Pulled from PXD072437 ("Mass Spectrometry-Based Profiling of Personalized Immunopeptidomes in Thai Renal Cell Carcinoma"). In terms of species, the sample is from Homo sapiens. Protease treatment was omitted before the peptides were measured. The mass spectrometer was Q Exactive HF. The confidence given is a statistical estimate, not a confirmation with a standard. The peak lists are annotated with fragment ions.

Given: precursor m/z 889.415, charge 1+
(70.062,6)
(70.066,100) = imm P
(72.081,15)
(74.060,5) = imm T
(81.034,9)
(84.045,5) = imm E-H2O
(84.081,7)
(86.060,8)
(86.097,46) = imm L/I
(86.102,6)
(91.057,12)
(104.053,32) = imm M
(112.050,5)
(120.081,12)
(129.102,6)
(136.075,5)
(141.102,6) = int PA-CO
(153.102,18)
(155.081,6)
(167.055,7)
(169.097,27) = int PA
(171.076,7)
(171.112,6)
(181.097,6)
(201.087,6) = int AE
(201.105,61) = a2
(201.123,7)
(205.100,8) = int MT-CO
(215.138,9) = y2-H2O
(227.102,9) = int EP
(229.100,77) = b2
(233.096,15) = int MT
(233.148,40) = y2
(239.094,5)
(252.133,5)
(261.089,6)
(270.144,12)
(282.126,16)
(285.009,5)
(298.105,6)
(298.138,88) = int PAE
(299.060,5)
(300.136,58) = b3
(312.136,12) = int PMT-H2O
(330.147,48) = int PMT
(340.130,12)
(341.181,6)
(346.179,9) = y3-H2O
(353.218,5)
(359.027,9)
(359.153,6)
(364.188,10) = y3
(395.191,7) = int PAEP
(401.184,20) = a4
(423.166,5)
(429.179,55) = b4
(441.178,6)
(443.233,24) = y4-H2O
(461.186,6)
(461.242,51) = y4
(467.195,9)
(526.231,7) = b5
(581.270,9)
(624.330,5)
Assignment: MPAEPMTI
Estimated probability: 0.99
PTMs: none | Formula: C38H64N8O12S2 | Calculated monoisotopic mass: 888.4085 Da | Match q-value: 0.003